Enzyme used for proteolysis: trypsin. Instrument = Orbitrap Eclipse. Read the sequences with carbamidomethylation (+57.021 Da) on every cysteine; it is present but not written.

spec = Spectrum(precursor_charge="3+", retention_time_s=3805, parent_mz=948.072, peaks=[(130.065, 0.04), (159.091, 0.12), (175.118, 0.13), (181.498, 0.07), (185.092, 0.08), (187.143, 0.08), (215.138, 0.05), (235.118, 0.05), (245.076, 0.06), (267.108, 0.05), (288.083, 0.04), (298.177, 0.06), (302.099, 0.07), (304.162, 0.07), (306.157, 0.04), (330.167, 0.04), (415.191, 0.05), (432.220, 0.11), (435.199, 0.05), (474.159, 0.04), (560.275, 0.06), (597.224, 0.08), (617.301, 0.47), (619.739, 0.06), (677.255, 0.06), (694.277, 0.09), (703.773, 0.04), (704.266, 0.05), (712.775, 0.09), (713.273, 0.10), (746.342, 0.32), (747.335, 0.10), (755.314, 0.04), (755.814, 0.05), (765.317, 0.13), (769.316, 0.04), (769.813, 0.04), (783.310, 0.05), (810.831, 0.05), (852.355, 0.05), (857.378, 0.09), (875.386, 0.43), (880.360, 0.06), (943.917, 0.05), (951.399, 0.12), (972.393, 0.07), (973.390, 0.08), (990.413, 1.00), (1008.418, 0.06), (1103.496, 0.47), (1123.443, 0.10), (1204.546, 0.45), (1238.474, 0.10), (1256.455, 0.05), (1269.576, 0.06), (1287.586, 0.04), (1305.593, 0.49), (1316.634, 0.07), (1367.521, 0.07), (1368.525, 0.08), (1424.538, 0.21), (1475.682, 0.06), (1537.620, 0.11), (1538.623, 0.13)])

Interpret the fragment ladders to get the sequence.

The precursor appears at m/z 948.072 with charge 3+; its neutral mass is 2841.194 Da.

y ions: C-terminus first, starting mass water plus a proton (19.018):
y1 175.118: +156.100 = R
y2 304.162: +129.044 = E
y3 432.220: +128.058 = Q
y4 560.275: +128.055 = Q
y5 617.301: +57.026 = G
y6 746.342: +129.041 = E
y7 875.386: +129.044 = E
y8 990.413: +115.027 = D
y9 1103.496: +113.083 = L/I
y10 1204.546: +101.050 = T
y11 1305.593: +101.047 = T
Step from the last y ion to MH+: 1536.61 = a gap, left open

Start at 1.007 (a proton) and follow the b series from the N-terminus:
b? 306.157: +305.150 = a gap, left open
b? 435.199: +129.042 = E
b? 765.317: +330.118 = a gap, left open
b? 951.399: +186.082 = W
b? 1008.418: +57.019 = G
b? 1123.443: +115.025 = D
b? 1238.474: +115.031 = D
b? 1367.521: +129.047 = E
b? 1424.538: +57.017 = G
b? 1537.620: +113.082 = L/I

That gives {305.150}E{330.118}WGDDEGLTTLDEEGQQER; these steps do not settle the rest. Read L as L or I.

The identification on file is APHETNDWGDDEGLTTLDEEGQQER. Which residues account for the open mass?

- APH: calculated 305.149, observed 305.150
- TND: calculated 330.118, observed 330.118
The peptide's calculated mass is 2841.196 Da.

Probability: 0.99
Peak identities: 990.413 (y8) | 1305.593 (y11) | 617.301 (y5) | 1103.496 (y9) | 1204.546 (y10) | 875.386 (y7) | 746.342 (y6) | 1424.538 (b13) | 765.317 (b7) | 175.118 (y1) | 1538.623 (b14 isotope) | 951.399 (b8) | 159.091 (Imm-W) | 432.220 (y3) | 1537.620 (b14) | 713.273 (b13^2 isotope) | 1123.443 (b10) | 1238.474 (b11) | 694.277 (internal PHETND) | 857.378 (y7-H2O) | 712.775 (b13^2) | 187.143 (internal LT-CO) | 973.390 (y8-NH3) | 1368.525 (b12 isotope) | 1367.521 (b12) | 304.162 (y2) | 302.099 (internal DEG) | 619.739 (b11^2) | 245.076 (internal DE) | 560.275 (y4) | 1008.418 (b9) | 215.138 (internal LT) | 810.831 (b15-H2O^2) | 267.108 (internal HE) | 415.191 (y3-NH3) | 235.118 (internal PH) | 435.199 (b4) | 306.157 (b3) | 703.773 (b13-H2O^2) | 474.159 (internal DWGD) | 1287.586 (y11-H2O) | 288.083 (internal GDD) | 769.813 (b14^2 isotope) | 330.167 (internal TLD) | 769.316 (b14^2)